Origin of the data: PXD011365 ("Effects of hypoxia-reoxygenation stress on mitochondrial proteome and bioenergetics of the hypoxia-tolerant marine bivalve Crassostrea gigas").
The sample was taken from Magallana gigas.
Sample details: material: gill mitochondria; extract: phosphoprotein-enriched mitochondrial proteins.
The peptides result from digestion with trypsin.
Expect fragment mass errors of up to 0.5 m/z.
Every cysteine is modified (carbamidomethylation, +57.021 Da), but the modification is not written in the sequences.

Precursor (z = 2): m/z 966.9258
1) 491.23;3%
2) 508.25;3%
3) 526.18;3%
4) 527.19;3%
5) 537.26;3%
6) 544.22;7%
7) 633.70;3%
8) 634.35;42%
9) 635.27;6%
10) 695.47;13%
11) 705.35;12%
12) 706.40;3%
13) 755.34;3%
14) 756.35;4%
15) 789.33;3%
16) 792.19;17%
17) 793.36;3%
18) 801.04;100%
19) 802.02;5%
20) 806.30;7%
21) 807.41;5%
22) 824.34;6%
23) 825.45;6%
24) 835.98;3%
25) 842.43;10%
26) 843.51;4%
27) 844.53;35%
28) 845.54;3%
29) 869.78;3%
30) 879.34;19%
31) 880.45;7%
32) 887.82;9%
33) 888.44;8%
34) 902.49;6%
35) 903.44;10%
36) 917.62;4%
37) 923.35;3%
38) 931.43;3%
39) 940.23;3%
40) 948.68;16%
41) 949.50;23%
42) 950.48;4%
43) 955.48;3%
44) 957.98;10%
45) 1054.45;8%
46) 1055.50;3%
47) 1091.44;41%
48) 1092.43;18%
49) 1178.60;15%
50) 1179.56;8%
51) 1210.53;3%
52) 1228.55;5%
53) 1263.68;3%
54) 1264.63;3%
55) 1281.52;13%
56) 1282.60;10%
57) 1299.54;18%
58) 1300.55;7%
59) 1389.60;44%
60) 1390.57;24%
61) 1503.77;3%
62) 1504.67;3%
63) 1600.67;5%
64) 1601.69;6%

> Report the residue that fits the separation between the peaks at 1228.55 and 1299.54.
Peak-to-peak difference 70.99; matches alanine (A), residue mass 71.04.

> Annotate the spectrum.
b6-H2O = 526.18, b6-NH3 = 527.19, y5 = 537.26, b6 = 544.22, y6 = 634.35, y6 M+1 = 635.27, y14^2+ = 695.47, y7 = 705.35, y7 M+1 = 706.40, b8 = 755.34, y8 or y16-H2O^2+ = 792.19, y16^2+ = 801.04, b9-H2O = 824.34, b9 = 842.43, b9 M+1 = 843.51, y17^2+ = 844.53, y9 = 879.34, y9 M+1 = 880.45, y18^2+ = 887.82, precursor-H2O^2+ = 957.98, b11 = 1054.45, b11 M+1 = 1055.50, y11 = 1091.44, y11 M+1 = 1092.43, y12 = 1178.60, y12 M+1 = 1179.56, b13-H2O = 1210.53, b13 = 1228.55, b14-H2O = 1281.52, b14-H2O M+1 = 1282.60, b14 = 1299.54, b14 M+1 = 1300.55, y14 = 1389.60, y14 M+1 = 1390.57, y15 = 1503.77, y15 M+1 = 1504.67, y16 = 1600.67

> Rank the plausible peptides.
1. SASSPNPNSPDSSAPSSSEK 99%

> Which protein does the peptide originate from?
Stress-induced-phosphoprotein 1 (CGI_10011125, K1PBB1), residues 225 to 244.

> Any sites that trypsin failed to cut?
None.